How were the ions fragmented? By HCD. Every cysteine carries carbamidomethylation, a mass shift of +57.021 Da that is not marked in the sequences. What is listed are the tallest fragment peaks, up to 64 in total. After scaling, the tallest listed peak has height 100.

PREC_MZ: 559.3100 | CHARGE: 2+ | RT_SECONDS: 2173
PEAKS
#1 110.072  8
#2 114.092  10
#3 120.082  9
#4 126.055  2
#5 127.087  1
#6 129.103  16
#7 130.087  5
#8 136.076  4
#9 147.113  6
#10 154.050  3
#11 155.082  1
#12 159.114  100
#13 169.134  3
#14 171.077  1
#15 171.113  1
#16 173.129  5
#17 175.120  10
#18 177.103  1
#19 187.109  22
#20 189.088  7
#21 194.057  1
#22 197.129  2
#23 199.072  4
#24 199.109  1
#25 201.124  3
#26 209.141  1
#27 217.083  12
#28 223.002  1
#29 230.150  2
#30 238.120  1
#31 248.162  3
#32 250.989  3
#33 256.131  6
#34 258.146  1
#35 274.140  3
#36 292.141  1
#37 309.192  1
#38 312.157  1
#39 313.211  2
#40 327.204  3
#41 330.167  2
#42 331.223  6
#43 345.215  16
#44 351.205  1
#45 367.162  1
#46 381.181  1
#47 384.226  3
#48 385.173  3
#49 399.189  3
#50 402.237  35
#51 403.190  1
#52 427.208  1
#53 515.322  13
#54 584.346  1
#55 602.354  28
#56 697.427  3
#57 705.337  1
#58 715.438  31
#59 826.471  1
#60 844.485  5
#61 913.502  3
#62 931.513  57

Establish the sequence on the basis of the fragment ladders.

The precursor at m/z 559.3100, charge 2+, has a neutral mass of 1116.605 Da.

Beginning at water plus a proton (19.018), read the y ions from the C-terminus:
y1 147.113: +128.095 = K
y2 248.162: +101.049 = T
y3 345.215: +97.053 = P
y4 402.237: +57.022 = G
y5 515.322: +113.085 = L/I
y6 602.354: +87.032 = S
y7 715.438: +113.084 = L/I
y8 844.485: +129.047 = E
y9 931.513: +87.028 = S
Delta mass, final y ion to intact peptide (MH+): 186.10 = tentatively S + V, order unknown

For the b series, read from the N-terminus and start from a proton (1.007):
b2 187.109: +186.102 = tentatively S + V, order unknown
b3 274.140: +87.031 = S

The steps fix <186.102>SELSLGPTK, where a mass stands for residues that they leave open. L stands for leucine or isoleucine, which have the same mass.

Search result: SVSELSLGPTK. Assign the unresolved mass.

186.102 = SV (calculated 186.100)
Total: 1116.603 Da calculated, 1116.605 Da from the precursor.

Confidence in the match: 0.99
Matched peaks: y1 147.113, y2 248.162, y3 345.215, y4 402.237, y5 515.322, y6 602.354, y7 715.438, y8 844.485, y9 931.513, b2 187.109, b3 274.140, y1-H2O 129.103, y1-NH3 130.087, y2-H2O 230.150, y3-H2O 327.204, y4-H2O 384.226, y6-H2O 584.346, y7-H2O 697.427, y8-H2O 826.471, y9-H2O 913.502, b3-H2O 256.131, b4-H2O 385.173, a2 159.114, int GP-CO 127.087, int GP 155.082, int LG 171.113, int LS-CO 173.129, int SE-CO 189.088, int SE-H2O 199.072, int PT 199.109, int LS 201.124, int SE 217.083, int SLG 258.146, int SEL-H2O 312.157, int SEL 330.167